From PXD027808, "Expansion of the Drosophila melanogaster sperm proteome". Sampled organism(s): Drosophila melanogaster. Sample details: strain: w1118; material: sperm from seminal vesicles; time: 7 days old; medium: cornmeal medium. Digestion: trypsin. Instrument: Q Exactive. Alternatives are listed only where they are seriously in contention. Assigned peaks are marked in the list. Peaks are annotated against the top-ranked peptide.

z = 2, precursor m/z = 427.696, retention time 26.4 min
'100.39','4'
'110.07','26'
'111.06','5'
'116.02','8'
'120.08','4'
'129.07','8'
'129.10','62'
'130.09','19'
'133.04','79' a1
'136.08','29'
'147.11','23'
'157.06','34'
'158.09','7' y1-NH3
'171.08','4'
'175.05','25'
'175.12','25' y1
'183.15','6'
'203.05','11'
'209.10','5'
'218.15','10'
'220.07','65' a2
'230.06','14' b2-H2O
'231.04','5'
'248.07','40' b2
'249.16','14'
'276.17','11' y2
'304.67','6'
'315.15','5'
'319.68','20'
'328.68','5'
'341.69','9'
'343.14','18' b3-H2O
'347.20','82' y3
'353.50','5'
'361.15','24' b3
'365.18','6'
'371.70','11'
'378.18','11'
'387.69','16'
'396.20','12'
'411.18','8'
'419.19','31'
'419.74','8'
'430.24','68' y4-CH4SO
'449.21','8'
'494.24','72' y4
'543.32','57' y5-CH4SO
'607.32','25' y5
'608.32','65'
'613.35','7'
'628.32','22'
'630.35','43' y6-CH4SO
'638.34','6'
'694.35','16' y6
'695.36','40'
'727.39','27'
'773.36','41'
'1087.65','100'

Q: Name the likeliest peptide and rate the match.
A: C[+57.0215]SLM[+15.9949]ATR - 99%

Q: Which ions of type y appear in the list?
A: y1, y2, y3, y4, y5 and y6.

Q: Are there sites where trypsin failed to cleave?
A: It has none.

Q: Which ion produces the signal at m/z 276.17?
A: The peak at m/z 276.17 is y2: the last 2 residues (TR), charge 1+.

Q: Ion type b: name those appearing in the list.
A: b2 and b3.